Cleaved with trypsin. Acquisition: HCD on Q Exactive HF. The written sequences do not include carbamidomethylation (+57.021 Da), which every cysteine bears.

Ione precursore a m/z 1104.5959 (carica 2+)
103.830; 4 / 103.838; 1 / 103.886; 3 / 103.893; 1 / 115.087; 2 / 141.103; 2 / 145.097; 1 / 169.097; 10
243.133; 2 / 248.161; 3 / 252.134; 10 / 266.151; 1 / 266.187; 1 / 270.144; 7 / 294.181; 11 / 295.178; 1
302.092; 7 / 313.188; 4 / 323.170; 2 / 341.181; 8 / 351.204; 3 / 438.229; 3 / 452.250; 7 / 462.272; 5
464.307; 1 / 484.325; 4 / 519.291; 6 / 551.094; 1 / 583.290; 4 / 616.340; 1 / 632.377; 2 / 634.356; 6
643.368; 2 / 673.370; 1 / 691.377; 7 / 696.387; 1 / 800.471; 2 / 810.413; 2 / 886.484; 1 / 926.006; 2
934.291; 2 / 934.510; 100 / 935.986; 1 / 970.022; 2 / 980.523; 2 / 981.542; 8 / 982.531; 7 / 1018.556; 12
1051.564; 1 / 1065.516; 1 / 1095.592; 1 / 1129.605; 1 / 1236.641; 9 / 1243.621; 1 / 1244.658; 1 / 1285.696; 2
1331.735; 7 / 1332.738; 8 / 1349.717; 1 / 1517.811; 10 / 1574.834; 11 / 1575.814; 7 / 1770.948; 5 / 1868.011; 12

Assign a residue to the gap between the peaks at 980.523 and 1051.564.
Observed 71.041, residue mass 71.037, matched to alanine (A).

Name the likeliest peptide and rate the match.
ATPAPPVGPALGQAGINIMGFTK
Est. probability: 99%
Other possibilities: nothing close

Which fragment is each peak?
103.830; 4 ? / 103.838; 1 ? / 103.886; 3 ? / 103.893; 1 ? / 115.087; 2 ? / 141.103; 2 internal PA-CO / 145.097; 1 a2 / 169.097; 10 internal PA
243.133; 2 ? / 248.161; 3 y2 / 252.134; 10 b3-H2O / 266.151; 1 internal PAP / 266.187; 1 ? / 270.144; 7 b3 / 294.181; 11 internal PPV / 295.178; 1 ?
302.092; 7 ? / 313.188; 4 a4 / 323.170; 2 b4-H2O / 341.181; 8 b4 / 351.204; 3 internal PPVG / 438.229; 3 b5 / 452.250; 7 y4 / 462.272; 5 internal PAPPV
464.307; 1 ? / 484.325; 4 ? / 519.291; 6 internal PAPPVG / 551.094; 1 ? / 583.290; 4 y5 / 616.340; 1 b7-H2O / 632.377; 2 ? / 634.356; 6 b7
643.368; 2 ? / 673.370; 1 b8-H2O / 691.377; 7 b8 / 696.387; 1 ? / 800.471; 2 ? / 810.413; 2 y7 / 886.484; 1 ? / 926.006; 2 y19-NH3²⁺
934.291; 2 ? / 934.510; 100 y19²⁺ / 935.986; 1 ? / 970.022; 2 y20²⁺ / 980.523; 2 y9 / 981.542; 8 ? / 982.531; 7 ? / 1018.556; 12 y21²⁺
1051.564; 1 y10 / 1065.516; 1 ? / 1095.592; 1 p-H2O²⁺ / 1129.605; 1 ? / 1236.641; 9 y12 / 1243.621; 1 ? / 1244.658; 1 ? / 1285.696; 2 b15
1331.735; 7 ? / 1332.738; 8 ? / 1349.717; 1 y13 / 1517.811; 10 y15 / 1574.834; 11 y16 / 1575.814; 7 ? / 1770.948; 5 y18 / 1868.011; 12 y19

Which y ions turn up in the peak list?
y2, y4, y5, y7, y9, y10, y12, y13, y15, y16, y18, y19, y20 and y21.

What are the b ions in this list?
b3, b4, b5, b7, b8 and b15.